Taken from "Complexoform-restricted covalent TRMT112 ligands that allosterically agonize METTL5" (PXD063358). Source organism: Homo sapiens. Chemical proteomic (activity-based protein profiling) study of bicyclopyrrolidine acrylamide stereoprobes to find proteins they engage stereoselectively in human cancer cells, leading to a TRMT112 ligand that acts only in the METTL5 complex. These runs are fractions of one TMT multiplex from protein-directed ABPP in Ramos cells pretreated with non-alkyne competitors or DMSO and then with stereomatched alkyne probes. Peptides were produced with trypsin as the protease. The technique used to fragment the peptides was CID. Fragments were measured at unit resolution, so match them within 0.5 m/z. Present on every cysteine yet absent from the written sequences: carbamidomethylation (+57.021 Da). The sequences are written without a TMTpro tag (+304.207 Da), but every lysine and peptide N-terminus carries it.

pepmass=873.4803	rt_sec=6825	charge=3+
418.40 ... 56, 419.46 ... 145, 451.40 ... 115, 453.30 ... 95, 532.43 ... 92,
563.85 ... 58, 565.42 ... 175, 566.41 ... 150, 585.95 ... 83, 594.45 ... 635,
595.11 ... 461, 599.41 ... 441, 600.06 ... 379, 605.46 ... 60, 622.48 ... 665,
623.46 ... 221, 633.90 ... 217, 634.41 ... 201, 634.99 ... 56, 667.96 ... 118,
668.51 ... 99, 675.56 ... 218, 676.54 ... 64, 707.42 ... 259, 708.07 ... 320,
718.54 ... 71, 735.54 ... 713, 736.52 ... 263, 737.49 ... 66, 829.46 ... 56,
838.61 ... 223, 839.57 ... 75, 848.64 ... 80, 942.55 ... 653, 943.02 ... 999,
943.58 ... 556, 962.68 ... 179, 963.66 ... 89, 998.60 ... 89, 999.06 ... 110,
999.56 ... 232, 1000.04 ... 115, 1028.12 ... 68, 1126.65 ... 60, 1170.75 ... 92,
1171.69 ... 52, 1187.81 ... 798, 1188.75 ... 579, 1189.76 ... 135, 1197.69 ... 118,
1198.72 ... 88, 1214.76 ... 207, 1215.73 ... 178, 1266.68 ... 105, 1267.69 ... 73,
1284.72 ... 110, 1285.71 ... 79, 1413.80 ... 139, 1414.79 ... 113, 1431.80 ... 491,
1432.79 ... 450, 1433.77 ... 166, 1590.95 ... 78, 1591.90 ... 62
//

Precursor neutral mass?
Result 2617.419 Da; calc: (m/z − 1.00728) × 3.

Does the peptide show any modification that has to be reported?
Nope.

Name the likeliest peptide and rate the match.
{"LGTVYCQASFPGANIIGNK": "99%"}

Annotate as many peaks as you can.
b1 = 418.40 | y1 = 451.40 | b7^2+ = 563.85 | y2 = 565.42 | y9^2+ = 594.45 | b8^2+ = 599.41 | y3-17 = 605.46 | y3 = 622.48 | y3 isotope = 623.46 | b9-18^2+ = 633.90 | y10^2+ = 667.96 | b4 = 675.56 | b4 isotope = 676.54 | b10-18^2+ = 707.42 | y4-17 = 718.54 | y4 = 735.54 | y4 isotope = 736.52 | b5 = 838.61 | b5 isotope = 839.57 | y5 = 848.64 | b15^2+ = 942.55 | y6 = 962.68 | y6 isotope = 963.66 | b6 = 998.60 | b16^2+ = 999.06 | b7 = 1126.65 | y9-17 = 1170.75 | y9-17 isotope = 1171.69 | y9 = 1187.81 | y9 isotope = 1188.75 | b8 = 1197.69 | b8 isotope = 1198.72 | b9 = 1284.72 | b9 isotope = 1285.71 | b10-18 = 1413.80 | b10-18 isotope = 1414.79 | b10 = 1431.80 | b10 isotope = 1432.79

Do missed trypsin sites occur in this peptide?
Missed cleavages: none.

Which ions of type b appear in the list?
b1, b4, b5, b6, b7, b8, b9, b10, b15 and b16.